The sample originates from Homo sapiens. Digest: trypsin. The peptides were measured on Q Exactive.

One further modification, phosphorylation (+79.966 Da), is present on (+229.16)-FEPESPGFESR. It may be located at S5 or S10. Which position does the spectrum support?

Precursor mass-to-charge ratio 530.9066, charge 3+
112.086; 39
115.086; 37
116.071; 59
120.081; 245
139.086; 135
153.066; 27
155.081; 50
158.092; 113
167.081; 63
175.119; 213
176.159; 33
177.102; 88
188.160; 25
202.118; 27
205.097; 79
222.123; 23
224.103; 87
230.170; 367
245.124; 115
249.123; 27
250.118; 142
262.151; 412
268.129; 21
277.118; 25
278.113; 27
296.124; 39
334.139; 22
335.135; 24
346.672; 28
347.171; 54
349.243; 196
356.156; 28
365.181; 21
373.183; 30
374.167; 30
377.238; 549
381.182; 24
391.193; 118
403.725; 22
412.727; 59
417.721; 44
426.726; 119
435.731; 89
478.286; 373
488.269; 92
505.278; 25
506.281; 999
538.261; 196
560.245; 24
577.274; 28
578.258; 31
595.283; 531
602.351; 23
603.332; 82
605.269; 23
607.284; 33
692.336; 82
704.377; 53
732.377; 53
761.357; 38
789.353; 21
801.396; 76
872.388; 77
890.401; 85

For y2 at 262.151, y4 at 538.261 and y5 at 595.283, S5 gives a match and placement on S10 gives none. The peptide is (+229.16)-FEPES(+79.97)PGFESR, with the modification on S5.

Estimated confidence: firm
Peak annotations: y1 175.119; y2 262.151; y3 391.193; y4 538.261; y5 595.283; y6 692.336; y6^2+ 346.672; b1 377.238; b2 506.281; b3 603.332; b4 732.377; y1-NH3 158.092; y2-NH3 245.124; y3-H2O 373.183; y3-NH3 374.167; y5-H2O 577.274; y5-NH3 578.258; y7-H3PO4 761.357; y7-H3PO4^2+ 381.182; y8-H3PO4 890.401; b2-H2O 488.269; b5-H3PO4 801.396; a1 349.243; a2 478.286; a4 704.377; int PG 155.081; int GF-CO 177.102; int GF 205.097; int FE-CO 249.123; int FE 277.118; int GFE 334.139; R-NH3 immonium 112.086; F immonium 120.081; cleaved tag 230.170